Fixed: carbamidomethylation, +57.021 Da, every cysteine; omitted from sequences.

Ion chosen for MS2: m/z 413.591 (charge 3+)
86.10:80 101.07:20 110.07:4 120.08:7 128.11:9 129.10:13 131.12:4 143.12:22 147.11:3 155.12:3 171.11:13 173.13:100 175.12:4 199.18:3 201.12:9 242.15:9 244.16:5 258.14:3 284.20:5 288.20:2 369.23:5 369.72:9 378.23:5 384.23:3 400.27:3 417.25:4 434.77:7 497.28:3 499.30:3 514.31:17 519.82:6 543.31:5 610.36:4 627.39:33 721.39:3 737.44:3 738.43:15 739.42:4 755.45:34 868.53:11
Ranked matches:
* TVGLIQLNRPK	0.99
Modifications: none
Elemental formula: C55H99N17O15
Calculated mass: 1237.7507 Da
From protein: Probable enoyl-CoA hydratase, mitochondrial (M513_03598, A0A085MEA0)
Residues: 34-44
Organism: Trichuris suis
Measured neutral mass: 1237.751 Da
Residues whose order the peaks leave open: T1-V2
Peak annotations: 86.10 -> imm L/I, 101.07 -> imm Q, 129.10 -> y1-H2O, 143.12 -> int GL-CO, 147.11 -> y1, 171.11 -> int GL, 173.13 -> a2, 201.12 -> b2, 242.15 -> int IQ, 244.16 -> y2, 258.14 -> b3, 284.20 -> int GLI, 369.72 -> y6-NH3++, 378.23 -> y6++, 384.23 -> int LNR, 400.27 -> y3, 434.77 -> y7++, 497.28 -> y4-NH3, 514.31 -> y4, 519.82 -> y9++, 610.36 -> y5-NH3, 627.39 -> y5, 738.43 -> y6-NH3, 755.45 -> y6, 868.53 -> y7

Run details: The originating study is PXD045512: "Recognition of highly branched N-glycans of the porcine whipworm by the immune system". The sample comes from Trichuris suis. Digestion: trypsin. The mass spectrometer was Q Exactive.